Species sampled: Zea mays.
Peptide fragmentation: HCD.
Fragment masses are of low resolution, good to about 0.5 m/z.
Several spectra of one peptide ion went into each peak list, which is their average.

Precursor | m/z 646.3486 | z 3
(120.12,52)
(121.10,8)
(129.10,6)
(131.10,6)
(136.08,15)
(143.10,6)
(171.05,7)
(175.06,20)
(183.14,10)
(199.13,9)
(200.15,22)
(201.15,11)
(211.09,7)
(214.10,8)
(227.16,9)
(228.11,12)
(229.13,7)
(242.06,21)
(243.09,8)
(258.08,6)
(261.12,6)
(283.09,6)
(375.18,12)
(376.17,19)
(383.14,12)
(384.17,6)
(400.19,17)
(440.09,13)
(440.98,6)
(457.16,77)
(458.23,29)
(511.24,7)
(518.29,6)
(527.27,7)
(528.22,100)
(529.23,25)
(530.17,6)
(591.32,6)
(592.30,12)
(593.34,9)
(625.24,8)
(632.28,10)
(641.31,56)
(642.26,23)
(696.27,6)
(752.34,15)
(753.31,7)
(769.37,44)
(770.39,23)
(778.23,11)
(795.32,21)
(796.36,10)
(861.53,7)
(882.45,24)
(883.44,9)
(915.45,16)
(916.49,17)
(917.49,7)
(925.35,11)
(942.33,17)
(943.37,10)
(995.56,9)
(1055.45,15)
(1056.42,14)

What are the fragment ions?
120.12  F immonium
136.08  Y immonium
143.10  a2
171.05  b2
175.06  y1
258.08  b3
383.14  y3-NH3
400.19  y3
457.16  y4
458.23  y4 iso1
511.24  y5-NH3
518.29  b5
528.22  y5
529.23  y5 iso1
632.28  b6
641.31  y6
642.26  y6 iso1
696.27  b12-H2O++
752.34  y7-NH3
753.31  y7-NH3 iso1
769.37  y7
770.39  y7 iso1
778.23  b7-NH3
795.32  b7
796.36  b7 iso1
882.45  y8
883.44  y8 iso1
925.35  b8-NH3
942.33  b8
943.37  b8 iso1
995.56  y9
1055.45  b9

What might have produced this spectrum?
  VASM[Oxidation]LNYFLLQLAGPQR (very high, 99%)

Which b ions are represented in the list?
b2, b3, b5, b6, b7, b8 and b9.

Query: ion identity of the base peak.
m/z 528.22 represents y5, namely the last 5 residues (AGPQR), charge 1+.